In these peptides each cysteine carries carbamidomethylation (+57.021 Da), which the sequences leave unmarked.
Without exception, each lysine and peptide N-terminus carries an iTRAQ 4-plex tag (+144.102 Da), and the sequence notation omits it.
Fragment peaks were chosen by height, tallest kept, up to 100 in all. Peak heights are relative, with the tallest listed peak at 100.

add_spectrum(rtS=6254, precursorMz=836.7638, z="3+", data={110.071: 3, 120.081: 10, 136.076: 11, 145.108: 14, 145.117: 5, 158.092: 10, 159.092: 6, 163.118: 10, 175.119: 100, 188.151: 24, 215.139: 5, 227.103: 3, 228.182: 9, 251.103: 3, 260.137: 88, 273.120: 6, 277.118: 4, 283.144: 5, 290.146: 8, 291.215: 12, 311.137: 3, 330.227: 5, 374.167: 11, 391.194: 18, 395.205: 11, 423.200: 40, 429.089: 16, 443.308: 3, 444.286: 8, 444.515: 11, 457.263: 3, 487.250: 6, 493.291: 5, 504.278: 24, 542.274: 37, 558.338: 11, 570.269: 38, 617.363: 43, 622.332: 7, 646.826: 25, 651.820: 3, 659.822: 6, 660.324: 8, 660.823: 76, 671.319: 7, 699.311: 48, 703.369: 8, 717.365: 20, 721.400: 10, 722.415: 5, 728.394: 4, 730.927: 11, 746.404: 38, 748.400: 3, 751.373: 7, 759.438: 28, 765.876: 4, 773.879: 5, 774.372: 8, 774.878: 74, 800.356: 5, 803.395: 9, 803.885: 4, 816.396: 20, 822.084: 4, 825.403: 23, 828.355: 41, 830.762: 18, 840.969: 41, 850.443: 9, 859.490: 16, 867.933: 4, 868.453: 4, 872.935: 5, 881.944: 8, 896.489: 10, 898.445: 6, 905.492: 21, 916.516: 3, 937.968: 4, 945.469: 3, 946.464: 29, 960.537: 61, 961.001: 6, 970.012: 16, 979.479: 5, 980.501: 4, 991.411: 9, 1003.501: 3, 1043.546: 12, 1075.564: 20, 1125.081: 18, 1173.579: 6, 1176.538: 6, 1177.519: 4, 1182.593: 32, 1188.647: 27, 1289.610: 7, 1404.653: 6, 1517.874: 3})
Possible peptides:
1. DYFEEYGKIDTIEIITDR (confidence 0.99)
Formula: C108[13C]6H174N24[15N]2O37
Error: +0.8 ppm
Bonds covered: 17 of 17
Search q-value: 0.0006
Source protein: Heterogeneous nuclear ribonucleoproteins A2/B1 (HNRNPA2B1, P22626)
Species: Homo sapiens
Order not fixed by the main ion series: none
Fragment ions: y1+ (175.119), y2+ (290.146), y3+ (391.194), y4+ (504.278), y5+ (617.363), y6+ (746.404), y7+ (859.490), y8+ (960.537), y9+ (1075.564), y10+ (1188.647), y11++ (730.927), y12+ (1517.874), y12++ (759.438), y13++ (840.969), y14++ (905.492), y15++ (970.012), y16++ (1043.546), y17++ (1125.081), b1+ (260.137), b2+ (423.200), b3+ (570.269), b4+ (699.311), b5+ (828.355), b6+ (991.411), b8++ (660.823), b9++ (717.365), b10++ (774.878), b11++ (825.403), b12++ (881.944), b13++ (946.464), y1-NH3+ (158.092), y2-NH3+ (273.120), y3-NH3+ (374.167), y4-NH3+ (487.250), y6-H2O+ (728.394), y11-NH3++ (722.415), y14-H2O++ (896.489), y15-H2O++ (961.001), b8-H2O++ (651.820), b10-H2O++ (765.876), b11-H2O++ (816.396), b12-H2O++ (872.935), a2+ (395.205), a3+ (542.274), a4+ (671.319), a5+ (800.356), precursor-H2O+++ (830.762), internal TI (215.139), internal FE (277.118), internal GK (330.227), internal GKI (443.308), internal TIEI (457.263), internal YGK (493.291), internal GKID (558.338), internal EYGK (622.332), immonium F (120.081), immonium Y (136.076)

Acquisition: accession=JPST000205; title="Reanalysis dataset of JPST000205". Species of origin: Homo sapiens. Quantitative proteomics comparing a metastatic clone of the colorectal cancer cell line HCT116 with its non-metastatic parent clone. Samples were iTRAQ 4-plex labelled (metastatic: 116/117. Experimental condition: strain: HCT116; material: cells; health: colorectal cancer; itraq mix: metastatic clone (116, 117) vs non-metastatic parent clone (114, 115). The peptides come from proteins digested with trypsin. The mass spectrometer used for acquisition was LTQ Orbitrap Velos.